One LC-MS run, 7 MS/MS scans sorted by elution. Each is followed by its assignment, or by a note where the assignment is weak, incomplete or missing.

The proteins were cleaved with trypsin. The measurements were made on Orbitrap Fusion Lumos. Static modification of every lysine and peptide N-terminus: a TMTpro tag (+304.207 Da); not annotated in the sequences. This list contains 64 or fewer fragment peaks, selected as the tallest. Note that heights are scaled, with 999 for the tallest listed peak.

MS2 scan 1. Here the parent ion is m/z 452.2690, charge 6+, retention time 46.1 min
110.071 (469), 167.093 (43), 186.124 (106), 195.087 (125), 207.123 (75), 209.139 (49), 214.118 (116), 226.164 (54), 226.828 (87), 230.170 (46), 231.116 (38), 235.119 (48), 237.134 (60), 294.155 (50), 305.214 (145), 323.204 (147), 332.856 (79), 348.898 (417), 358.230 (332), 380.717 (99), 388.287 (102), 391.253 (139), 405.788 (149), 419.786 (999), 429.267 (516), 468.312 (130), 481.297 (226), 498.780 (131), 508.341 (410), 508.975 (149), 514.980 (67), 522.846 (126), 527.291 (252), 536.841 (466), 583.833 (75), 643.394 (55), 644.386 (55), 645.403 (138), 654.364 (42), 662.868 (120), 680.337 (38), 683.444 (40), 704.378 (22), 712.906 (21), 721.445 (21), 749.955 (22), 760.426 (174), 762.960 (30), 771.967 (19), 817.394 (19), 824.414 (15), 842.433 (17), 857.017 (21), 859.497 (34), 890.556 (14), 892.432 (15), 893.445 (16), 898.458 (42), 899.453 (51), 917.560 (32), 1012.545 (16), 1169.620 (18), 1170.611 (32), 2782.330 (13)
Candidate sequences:
1) TKPHVNVGTIGHVDHGK [confident, 99%]
Assignments: 110.071 imm H; 167.093 internal GH-CO; 186.124 internal VN-CO; 195.087 internal GH; 207.123 internal PH-CO; 209.139 internal HV-CO; 214.118 internal VN; 226.164 y1 2+; 235.119 internal PH; 237.134 internal HV; 294.155 internal GHV; 305.214 whole tag; 323.204 y3 2+; 332.856 y6 3+; 358.230 b4 3+; 380.717 y4 2+; 391.253 b5 3+; 419.786 b2 2+; 429.267 b6 3+; 468.312 b3 2+; 481.297 b8 3+; 498.780 y6 2+; 508.341 y2; 514.980 b9 3+; 527.291 y7 2+; 536.841 b4 2+; 583.833 y8 2+; 643.394 b6 2+; 645.403 y3; 662.868 y10 2+; 721.445 b8 2+; 760.426 y4; 762.960 b9-H2O 2+; 771.967 b9 2+; 857.017 b11 2+; 859.497 y5

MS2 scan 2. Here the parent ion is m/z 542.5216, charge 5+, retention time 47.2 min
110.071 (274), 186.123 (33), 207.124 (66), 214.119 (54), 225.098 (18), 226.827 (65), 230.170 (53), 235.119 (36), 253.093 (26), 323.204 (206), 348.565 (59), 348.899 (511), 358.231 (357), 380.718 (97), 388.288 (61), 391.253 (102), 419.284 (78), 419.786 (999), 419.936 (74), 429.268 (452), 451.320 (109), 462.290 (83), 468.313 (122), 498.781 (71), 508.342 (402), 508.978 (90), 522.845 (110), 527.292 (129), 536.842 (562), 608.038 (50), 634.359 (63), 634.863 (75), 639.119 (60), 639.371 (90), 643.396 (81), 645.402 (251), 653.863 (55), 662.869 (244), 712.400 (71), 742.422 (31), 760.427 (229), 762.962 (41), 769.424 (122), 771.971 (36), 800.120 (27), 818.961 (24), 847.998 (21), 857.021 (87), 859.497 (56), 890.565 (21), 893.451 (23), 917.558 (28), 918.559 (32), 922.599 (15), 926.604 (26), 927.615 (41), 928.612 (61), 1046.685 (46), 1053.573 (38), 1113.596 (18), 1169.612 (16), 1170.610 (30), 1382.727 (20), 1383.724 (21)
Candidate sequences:
1) TKPHVNVGTIGHVDHGK [confident, 99%]
Assignments: 110.071 imm H; 186.123 internal VN-CO; 207.124 internal PH-CO; 214.119 internal VN; 225.098 internal DH-CO; 235.119 internal PH; 253.093 internal DH; 323.204 y3 2+; 358.231 b4 3+; 380.718 y4 2+; 391.253 b5 3+; 419.786 b2 2+; 429.268 b6 3+; 451.320 y1; 462.290 b7 3+; 468.313 b3 2+; 498.781 y6 2+; 508.342 y2; 527.292 y7 2+; 536.842 b4 2+; 634.359 y9 2+; 634.863 y9 2+ M+1; 643.396 b6 2+; 645.402 y3; 653.863 y10-H2O 2+; 662.869 y10 2+; 712.400 y11 2+; 742.422 y4-H2O; 760.427 y4; 762.962 b9-H2O 2+; 769.424 y12 2+; 771.971 b9 2+; 818.961 y13 2+; 857.021 b11 2+; 859.497 y5; 1053.573 y7

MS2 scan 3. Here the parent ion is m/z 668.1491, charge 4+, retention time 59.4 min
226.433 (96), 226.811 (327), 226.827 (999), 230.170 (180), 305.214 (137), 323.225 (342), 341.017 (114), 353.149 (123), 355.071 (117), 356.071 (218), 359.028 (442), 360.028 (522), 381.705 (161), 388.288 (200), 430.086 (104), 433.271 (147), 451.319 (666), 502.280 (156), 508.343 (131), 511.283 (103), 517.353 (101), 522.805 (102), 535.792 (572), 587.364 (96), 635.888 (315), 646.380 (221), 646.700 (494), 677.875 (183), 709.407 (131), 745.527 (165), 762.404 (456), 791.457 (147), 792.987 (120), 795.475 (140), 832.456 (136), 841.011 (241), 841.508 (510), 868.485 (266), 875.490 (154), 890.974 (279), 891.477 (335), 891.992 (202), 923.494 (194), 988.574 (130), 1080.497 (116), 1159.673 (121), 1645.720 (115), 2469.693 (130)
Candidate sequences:
1) GASQNIIPSSTGAAKAVGK [probable, 90%]
Assignments: 305.214 whole tag; 433.271 b2; 451.319 y1; 508.343 y2; 762.404 b5; 792.987 y11 2+; 841.508 y12 2+; 875.490 b6; 988.574 b7

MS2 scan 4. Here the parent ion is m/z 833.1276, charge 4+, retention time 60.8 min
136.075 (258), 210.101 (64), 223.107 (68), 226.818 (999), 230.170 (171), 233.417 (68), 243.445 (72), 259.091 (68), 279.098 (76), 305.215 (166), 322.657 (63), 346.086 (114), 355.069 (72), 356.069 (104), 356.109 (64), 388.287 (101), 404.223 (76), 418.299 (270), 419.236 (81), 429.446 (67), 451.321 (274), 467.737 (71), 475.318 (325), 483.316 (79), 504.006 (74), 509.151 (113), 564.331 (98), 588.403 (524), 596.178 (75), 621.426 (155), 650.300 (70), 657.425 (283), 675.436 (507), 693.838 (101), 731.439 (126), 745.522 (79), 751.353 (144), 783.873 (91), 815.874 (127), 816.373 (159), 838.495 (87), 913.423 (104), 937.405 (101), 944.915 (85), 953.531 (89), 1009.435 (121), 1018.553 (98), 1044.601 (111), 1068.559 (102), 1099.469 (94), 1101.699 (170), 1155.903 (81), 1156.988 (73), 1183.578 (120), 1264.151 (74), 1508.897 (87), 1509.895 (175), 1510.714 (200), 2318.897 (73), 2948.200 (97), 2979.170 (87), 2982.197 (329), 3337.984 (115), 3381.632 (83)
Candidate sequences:
1) LGLSYDDDEEEEEDEKQEDM[Oxidation]MR [possible, 50%]
2) LGLSYDDDEEEEEDEKQEDMM[Oxidation]R [possible, 45%]
Positional isomers that this scan does not fully resolve.
Assignments (top candidate): 136.075 imm Y; 305.215 whole tag; 346.086 internal DDD; 418.299 b1; 475.318 b2; 509.151 internal YDDD; 588.403 b3; 657.425 b4-H2O; 675.436 b4; 693.838 y8 2+; 751.353 y9 2+; 783.873 y10-CH4SO 2+; 815.874 y10 2+; 816.373 y10 2+ M+1; 838.495 b5; 944.915 y12 2+; 953.531 b6; 1009.435 y13 2+; 1068.559 b7; 1183.578 b8

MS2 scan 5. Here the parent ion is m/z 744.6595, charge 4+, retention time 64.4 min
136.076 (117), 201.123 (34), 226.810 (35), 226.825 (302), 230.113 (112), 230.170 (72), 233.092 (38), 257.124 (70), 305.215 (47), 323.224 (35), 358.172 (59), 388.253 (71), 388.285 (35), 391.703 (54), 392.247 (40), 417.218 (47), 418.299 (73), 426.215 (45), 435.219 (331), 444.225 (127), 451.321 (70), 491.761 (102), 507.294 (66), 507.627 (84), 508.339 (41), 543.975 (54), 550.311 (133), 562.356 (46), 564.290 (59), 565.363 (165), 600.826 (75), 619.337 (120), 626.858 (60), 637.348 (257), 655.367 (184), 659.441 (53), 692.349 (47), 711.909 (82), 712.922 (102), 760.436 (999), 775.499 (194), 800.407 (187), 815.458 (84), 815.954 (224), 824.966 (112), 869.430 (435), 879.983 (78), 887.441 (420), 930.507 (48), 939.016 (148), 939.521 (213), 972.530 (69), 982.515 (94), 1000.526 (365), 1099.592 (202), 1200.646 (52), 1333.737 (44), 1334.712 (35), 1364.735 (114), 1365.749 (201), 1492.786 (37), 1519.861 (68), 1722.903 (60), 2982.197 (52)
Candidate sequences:
1) STGSYSLVTQQPLGGKAQFGGQR [confident, 99%]
Assignments: 136.076 imm Y; 201.123 internal SL; 230.113 internal TQ; 257.124 internal QQ; 305.215 whole tag; 358.172 internal TQQ; 392.247 b1; 417.218 y4; 507.294 y12 3+; 507.627 y12 3+ M+1; 550.311 b3; 564.290 y5; 619.337 b4-H2O; 626.858 y9 2+; 637.348 b4; 655.367 y10 2+; 692.349 y6; 711.909 y11 2+; 760.436 y12 2+; 800.407 b5; 815.954 y13-NH3 2+; 869.430 b6-H2O; 879.983 y14-NH3 2+; 887.441 b6; 930.507 y15-NH3 2+; 939.016 y15 2+; 939.521 y15 2+ M+1; 972.530 a7; 982.515 b7-H2O; 1000.526 b7; 1099.592 b8; 1200.646 b9; 1519.861 y12

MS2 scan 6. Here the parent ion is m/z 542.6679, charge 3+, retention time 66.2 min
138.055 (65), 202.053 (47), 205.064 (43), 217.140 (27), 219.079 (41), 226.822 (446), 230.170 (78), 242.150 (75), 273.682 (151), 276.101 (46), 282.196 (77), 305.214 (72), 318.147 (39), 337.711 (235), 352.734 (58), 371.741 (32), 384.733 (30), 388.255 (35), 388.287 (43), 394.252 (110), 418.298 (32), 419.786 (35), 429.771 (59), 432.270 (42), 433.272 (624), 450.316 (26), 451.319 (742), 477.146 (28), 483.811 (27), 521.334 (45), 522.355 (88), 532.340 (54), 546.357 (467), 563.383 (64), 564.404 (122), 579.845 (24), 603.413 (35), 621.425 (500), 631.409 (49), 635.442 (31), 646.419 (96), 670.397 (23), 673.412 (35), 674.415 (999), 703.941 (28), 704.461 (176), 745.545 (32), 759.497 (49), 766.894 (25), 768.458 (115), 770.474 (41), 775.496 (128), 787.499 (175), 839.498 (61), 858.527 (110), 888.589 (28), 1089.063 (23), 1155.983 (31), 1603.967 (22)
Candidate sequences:
1) QLQIAM[Oxidation]GLK [confident, 99%]
Assignments: 205.064 internal M[Oxidation]G; 219.079 internal AM[Oxidation]; 242.150 internal LQ; 276.101 internal AM[Oxidation]G; 305.214 whole tag; 318.147 internal M[Oxidation]GL; 352.734 y4-CH4SO 2+; 384.733 y4 2+; 433.272 b1; 451.319 y1; 521.334 precursor-CH4SO 3+; 546.357 b2; 564.404 y2; 603.413 y3-H2O; 621.425 y3; 646.419 a3; 674.415 b3; 704.461 y4-CH4SO; 768.458 y4; 770.474 b4-NH3; 775.496 y5-CH4SO; 787.499 b4; 839.498 y5; 858.527 b5

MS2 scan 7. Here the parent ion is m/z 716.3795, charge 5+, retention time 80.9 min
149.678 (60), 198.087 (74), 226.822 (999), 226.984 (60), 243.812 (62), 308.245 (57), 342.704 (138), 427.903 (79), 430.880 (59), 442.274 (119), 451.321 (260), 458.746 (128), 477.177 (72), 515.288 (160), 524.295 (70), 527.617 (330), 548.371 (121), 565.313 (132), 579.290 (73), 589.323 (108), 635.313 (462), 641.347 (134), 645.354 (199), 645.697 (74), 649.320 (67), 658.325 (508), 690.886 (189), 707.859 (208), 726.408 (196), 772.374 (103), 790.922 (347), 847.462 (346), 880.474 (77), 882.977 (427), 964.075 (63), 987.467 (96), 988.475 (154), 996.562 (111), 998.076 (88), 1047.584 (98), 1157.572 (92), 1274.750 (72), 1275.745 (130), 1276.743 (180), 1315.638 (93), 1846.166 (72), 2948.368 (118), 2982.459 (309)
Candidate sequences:
1) HIEYSLPHVAELALGGTAVGTGLNTHPEYAR [confident, 99%]
Assignments: 342.704 b3 2+; 427.903 b8 3+; 442.274 b1; 458.746 b5-H2O 2+; 515.288 b6-H2O 2+; 524.295 b6 2+; 527.617 b11 3+; 565.313 b12 3+; 579.290 y10 2+; 635.313 y5; 641.347 b8 2+; 645.697 b15 3+; 649.320 y12-H2O 2+; 658.325 y12 2+; 690.886 b9 2+; 707.859 y13 2+; 726.408 b10 2+; 772.374 y6; 790.922 b11 2+; 847.462 b4; 882.977 b13 2+; 987.467 y8; 996.562 b16 2+; 1047.584 b6; 1157.572 y10; 1315.638 y12